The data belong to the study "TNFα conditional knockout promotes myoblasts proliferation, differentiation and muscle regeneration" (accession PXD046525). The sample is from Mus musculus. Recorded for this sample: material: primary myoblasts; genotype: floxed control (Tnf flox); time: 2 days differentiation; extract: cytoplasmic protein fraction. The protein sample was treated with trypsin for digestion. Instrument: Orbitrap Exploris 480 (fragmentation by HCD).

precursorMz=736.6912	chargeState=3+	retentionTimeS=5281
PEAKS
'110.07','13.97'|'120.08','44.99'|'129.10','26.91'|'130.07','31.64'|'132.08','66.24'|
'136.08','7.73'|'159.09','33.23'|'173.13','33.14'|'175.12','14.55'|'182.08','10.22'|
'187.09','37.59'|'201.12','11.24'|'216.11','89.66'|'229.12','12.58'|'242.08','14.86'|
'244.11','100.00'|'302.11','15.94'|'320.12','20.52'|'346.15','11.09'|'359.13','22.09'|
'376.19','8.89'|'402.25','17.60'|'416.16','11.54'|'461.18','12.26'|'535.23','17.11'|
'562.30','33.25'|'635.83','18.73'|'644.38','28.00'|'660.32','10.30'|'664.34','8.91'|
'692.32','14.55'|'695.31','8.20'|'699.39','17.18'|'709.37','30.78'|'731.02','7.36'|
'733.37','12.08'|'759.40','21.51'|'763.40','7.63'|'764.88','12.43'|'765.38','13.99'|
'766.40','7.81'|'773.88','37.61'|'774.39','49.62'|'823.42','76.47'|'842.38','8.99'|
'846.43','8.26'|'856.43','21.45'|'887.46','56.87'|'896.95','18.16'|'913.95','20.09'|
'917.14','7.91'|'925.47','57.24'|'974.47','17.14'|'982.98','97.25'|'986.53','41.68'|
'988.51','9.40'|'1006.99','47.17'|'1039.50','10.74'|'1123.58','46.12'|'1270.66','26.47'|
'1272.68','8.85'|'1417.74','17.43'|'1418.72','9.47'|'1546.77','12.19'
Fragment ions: 175.12 y1 +R; 402.25 y4 +GGI; 644.38 y6 +LE; 759.40 y7 +D; 887.46 y8 +Q; 986.53 y9 +V; 1123.58 y10 +H; 562.30 y10++; 1270.66 y11 +F; 635.83 y11++; 1417.74 y12 +F; 709.37 y12++; 1546.77 y13 +E; 773.88 y13++; 823.42 y14++ +V; 896.95 y15++ +F; 925.47 y16++ +G; 982.98 y17++ +D; 244.11 b2 +GW; 359.13 b3 +D; 416.16 b4 +G; 764.88 y13-H2O++; 765.38 y13-NH3++; 974.47 y17-NH3++; 216.11 a2; 731.02 p-NH3+++; 201.12 internal VE-CO; 229.12 internal VE; 302.11 internal WD; 320.12 internal DGF; 376.19 internal FVE; 110.07 imm H; 120.08 imm F; 159.09 imm W; 774.39 y13++ iso1
Sequence: GWDGFVEFFHVQDLEGGIR
Confidence: 99%
Monoisotopic mass: 2207.0436 Da; Precursor error: +3.7 ppm; Explained intensity: 69%; Source protein: Induced myeloid leukemia cell differentiation protein Mcl-1 homolog (Mcl1, P97287); Taxon: Mus musculus; Stretches of unproven order: G1-W2, L14-E15, G16-I18